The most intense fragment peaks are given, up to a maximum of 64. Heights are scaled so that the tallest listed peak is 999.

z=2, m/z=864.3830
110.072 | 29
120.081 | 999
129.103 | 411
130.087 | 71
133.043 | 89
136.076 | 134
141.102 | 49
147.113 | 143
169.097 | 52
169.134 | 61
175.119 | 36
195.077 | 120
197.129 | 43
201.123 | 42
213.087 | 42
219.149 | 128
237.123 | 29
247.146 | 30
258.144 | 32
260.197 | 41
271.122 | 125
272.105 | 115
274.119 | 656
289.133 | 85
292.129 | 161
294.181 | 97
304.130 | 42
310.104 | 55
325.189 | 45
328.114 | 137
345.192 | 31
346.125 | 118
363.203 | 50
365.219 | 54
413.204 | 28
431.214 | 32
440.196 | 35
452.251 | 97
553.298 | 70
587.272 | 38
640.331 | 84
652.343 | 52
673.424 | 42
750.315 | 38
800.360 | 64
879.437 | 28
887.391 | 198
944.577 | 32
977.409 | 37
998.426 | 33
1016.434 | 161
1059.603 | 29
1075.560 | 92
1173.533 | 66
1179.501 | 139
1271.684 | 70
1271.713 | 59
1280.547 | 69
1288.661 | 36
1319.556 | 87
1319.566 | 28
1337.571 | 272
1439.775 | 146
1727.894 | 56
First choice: GSFVGTYESC[Carbamidomethyl]STSAFK
Chance of being right: 0.99
Molecular formula: C75H110N18O27S
Matched intensity: 65%
Backbone bonds with an ion: 13 of 15
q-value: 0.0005
Observed mass: 1726.751 Da
Labelled peaks: 147.113 = y1; 294.181 = y2; 365.219 = y3; 452.251 = y4; 553.298 = y5; 640.331 = y6; 800.360 = y7; 887.391 = y8; 1016.434 = y9; 1179.501 = y10; 1280.547 = y11; 1337.571 = y12; 292.129 = b3; 129.103 = y1-H2O; 130.087 = y1-NH3; 998.426 = y9-H2O; 1319.556 = y12-H2O; 274.119 = b3-H2O; 219.149 = internal FV-CO; 247.146 = internal FV; 258.144 = internal VGT; 120.081 = imm(F); 133.043 = imm(C(cam)); 136.076 = imm(Y)

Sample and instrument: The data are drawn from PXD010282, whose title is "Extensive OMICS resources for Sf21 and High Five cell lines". Species listed for the study: Spodoptera frugiperda and Trichoplusia ni. The sample: strain: Sf21; material: cells; extract: tryptic peptides, high pH reversed-phase prefractionated; method: MaxQuant Andromeda peak list, HCD FTMS. The peptides come from proteins digested with trypsin. Fragment peaks have been charge-reduced to 1+ wherever their charge could be determined.